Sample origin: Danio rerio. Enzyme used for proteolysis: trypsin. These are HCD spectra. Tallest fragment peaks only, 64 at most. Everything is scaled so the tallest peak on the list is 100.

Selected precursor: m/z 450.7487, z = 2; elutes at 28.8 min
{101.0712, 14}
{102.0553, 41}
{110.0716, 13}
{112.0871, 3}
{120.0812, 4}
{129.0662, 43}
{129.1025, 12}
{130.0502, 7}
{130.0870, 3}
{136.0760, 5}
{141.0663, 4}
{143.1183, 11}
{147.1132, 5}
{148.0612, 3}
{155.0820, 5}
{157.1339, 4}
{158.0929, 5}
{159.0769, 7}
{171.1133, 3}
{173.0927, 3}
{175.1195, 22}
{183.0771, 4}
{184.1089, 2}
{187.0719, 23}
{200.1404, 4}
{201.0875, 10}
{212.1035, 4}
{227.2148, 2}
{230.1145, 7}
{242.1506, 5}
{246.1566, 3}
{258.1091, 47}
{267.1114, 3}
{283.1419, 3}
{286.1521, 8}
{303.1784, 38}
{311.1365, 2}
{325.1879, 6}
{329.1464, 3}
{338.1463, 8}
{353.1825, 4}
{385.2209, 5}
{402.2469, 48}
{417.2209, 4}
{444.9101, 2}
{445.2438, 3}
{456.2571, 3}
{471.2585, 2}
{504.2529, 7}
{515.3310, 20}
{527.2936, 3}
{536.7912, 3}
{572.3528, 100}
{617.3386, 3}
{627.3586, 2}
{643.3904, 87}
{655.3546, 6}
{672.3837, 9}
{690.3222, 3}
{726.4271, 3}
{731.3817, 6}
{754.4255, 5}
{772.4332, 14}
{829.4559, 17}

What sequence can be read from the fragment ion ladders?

The precursor, m/z 450.7487 with charge state 2+, has neutral mass 899.483 Da.

Beginning at water plus a proton (19.018), read the y ions from the C-terminus:
y1 175.1195: +156.1017 = R
y2 246.1566: +71.0371 = A
y3 303.1784: +57.0218 = G
y4 402.2469: +99.0685 = V
y5 515.3310: +113.0841 = L/I
y6 572.3528: +57.0218 = G
y7 643.3904: +71.0376 = A
y8 772.4332: +129.0428 = E
y9 829.4559: +57.0227 = G
Spacing between the final y ion and MH+: 71.03 = A

From the N-terminus, the b series, with one proton (1.007) as its origin:
b ion 129.0662: +128.0589 = perhaps Q, or A + G (order unknown)
b ion 258.1091: +129.0429 = E
b ion 329.1464: +71.0373 = A

Match = AGEAGLVGAR, mass (calc.) = 899.482 Da. The mass differences alone cannot distinguish L from I.

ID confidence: 99%
Fragment assignments: 101.0712 (a2), 102.0553 (Imm-E), 112.0871 (Imm-R-NH3), 129.0662 (b2), 143.1183 (int. GL-CO), 158.0929 (y1-NH3), 159.0769 (int. GE-CO), 171.1133 (int. GL), 173.0927 (int. EA-CO), 175.1195 (y1), 183.0771 (int. EA-H2O), 187.0719 (int. GE), 201.0875 (int. EA), 230.1145 (a3), 242.1506 (int. AGL), 246.1566 (y2), 258.1091 (b3), 286.1521 (y3-NH3), 303.1784 (y3), 311.1365 (b4-H2O), 329.1464 (b4), 385.2209 (y4-NH3), 402.2469 (y4), 515.3310 (y5), 572.3528 (y6), 643.3904 (y7), 754.4255 (y8-H2O), 772.4332 (y8), 829.4559 (y9)